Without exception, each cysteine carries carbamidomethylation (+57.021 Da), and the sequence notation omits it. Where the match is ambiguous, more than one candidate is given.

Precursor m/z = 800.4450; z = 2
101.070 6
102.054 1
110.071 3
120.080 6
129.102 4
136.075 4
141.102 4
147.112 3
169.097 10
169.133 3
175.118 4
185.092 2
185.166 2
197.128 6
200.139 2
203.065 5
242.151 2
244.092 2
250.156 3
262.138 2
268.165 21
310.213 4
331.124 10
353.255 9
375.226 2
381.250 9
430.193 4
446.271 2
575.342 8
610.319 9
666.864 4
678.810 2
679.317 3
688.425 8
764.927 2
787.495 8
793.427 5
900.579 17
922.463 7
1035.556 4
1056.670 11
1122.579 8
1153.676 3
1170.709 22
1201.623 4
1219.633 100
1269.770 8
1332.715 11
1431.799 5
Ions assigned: {"175.12": "y1", "446.27": "y4", "793.43": "y7", "922.46": "y8", "1035.56": "y9", "1122.58": "y10", "1219.63": "y11", "610.32": "y11++", "1332.72": "y12", "666.86": "y12++", "1431.80": "y13", "764.93": "y14++", "169.10": "b2", "268.17": "b3", "381.25": "b4", "1201.62": "y11-H2O", "250.16": "b3-H2O", "141.10": "a2", "353.26": "a4", "169.13": "internal PV-CO", "185.09": "internal PS", "197.13": "internal PV", "310.21": "internal PVL", "102.05": "imm(E)", "120.08": "imm(F)"}
Leading candidate: APVLPSLEEAFALSR
Confidence: near certain
PTMs: none
Molecular formula: C73H118N18O22
Precursor error: +5.4 ppm
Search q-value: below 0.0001
Protein: Uncharacterized protein (TGME49_251590, S8GA80)
Neutral mass: 1598.875 Da

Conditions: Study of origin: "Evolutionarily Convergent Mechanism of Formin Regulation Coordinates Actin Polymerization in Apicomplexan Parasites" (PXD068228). Species: Toxoplasma gondii ME49. Experimental condition: strain: ME49; extract: in-gel tryptic digest. The protease here was trypsin. Instrument for these spectra: Orbitrap Eclipse.